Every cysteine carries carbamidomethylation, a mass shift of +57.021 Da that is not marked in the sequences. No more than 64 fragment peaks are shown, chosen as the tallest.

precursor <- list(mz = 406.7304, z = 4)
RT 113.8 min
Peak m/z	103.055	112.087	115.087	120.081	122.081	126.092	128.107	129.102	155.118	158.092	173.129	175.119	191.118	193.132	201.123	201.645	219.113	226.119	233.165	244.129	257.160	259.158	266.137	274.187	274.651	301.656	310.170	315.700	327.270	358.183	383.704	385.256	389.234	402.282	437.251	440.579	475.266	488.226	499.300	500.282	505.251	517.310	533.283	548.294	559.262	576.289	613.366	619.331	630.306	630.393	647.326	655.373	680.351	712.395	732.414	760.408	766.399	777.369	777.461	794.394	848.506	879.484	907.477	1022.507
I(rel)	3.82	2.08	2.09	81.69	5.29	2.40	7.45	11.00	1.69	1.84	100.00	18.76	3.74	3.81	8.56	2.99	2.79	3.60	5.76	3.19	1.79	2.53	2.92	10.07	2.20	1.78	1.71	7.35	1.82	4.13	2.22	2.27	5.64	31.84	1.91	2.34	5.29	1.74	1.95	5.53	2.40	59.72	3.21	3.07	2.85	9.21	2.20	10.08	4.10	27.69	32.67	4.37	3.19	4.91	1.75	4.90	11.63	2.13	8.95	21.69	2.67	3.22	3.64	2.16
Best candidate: SLNSRFAAFIDKVR - 99%
Chemical formula: C73H118N22O20; Calculated mass: 1622.8893 Da; Bond coverage: 9 of 13; Observed mass: 1622.892 Da; Stretches of unproven order: S1-L2, S4-A7
Assignments: a2 (173.129); imm(F) (120.081); y4 (517.310); y3 (402.282); y5 (630.393); y1 (175.119); y2 (274.187); y6 (777.461); b2 (201.123); y5 2+ (315.700); y6 2+ (389.234); y4-NH3 (500.282); y12 3+ (475.266); y12 2+ (712.395); y11 2+ (655.373); int(NSR) (358.183); y3-NH3 2+ (193.132); int(FA-CO) (191.118); int(DK) (244.129); y3 2+ (201.645); int(FA) (219.113); y7 (848.506); y4 2+ (259.158); int(NSRF) (505.251); y3-NH3 (385.256); y5-NH3 (613.366); imm(R-NH3) (112.087); y4-H2O (499.300); y11 3+ (437.251); y1-NH3 (158.092); y2-NH3 (257.160)

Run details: The sample was sourced from Homo sapiens. Archaeological human dental calculus was analysed by shotgun proteomics to detect the milk whey protein beta-lactoglobulin as a direct, species-specific biomarker of dairy consumption. Individuals from many historic populations spanning the Bronze Age to the 19th century were surveyed. This dataset holds the Q Exactive runs of calculus extracts together with extraction and instrument blanks. Sample details: method: Q Exactive, nanoUPLC C18, data-dependent MS/MS; material: archaeological dental calculus; extract: FASP tryptic peptides. Digestion was done with trypsin. Spectra were acquired by HCD fragmentation.